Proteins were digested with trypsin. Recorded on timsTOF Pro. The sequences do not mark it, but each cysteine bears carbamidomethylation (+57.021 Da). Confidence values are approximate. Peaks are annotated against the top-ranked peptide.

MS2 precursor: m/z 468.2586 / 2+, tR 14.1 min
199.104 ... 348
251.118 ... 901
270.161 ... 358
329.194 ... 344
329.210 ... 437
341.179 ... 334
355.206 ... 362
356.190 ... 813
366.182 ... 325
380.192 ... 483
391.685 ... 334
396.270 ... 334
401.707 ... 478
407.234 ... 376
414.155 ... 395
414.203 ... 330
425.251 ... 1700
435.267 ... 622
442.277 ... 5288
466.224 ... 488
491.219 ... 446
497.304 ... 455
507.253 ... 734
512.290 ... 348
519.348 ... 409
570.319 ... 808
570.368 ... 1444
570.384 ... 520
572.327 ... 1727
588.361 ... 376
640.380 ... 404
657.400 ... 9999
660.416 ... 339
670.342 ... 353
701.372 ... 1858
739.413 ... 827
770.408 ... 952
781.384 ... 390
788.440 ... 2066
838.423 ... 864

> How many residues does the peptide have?
Length: 8 residues.

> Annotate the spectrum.
a2	251.118
y4-NH3	425.251
y4	442.277
y5	570.368
y6	657.400
y7	788.440

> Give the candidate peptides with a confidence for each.
FMSKPLGR - 99%

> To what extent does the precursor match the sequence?
Compared with the calculated m/z (468.2602), the error amounts to -3.4 ppm.

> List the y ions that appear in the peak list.
y4, y5, y6 and y7.

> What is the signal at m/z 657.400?
The signal at m/z 657.400 is annotated y6: the last 6 residues (SKPLGR), charge 1+.

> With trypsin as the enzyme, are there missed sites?
No missed cleavages.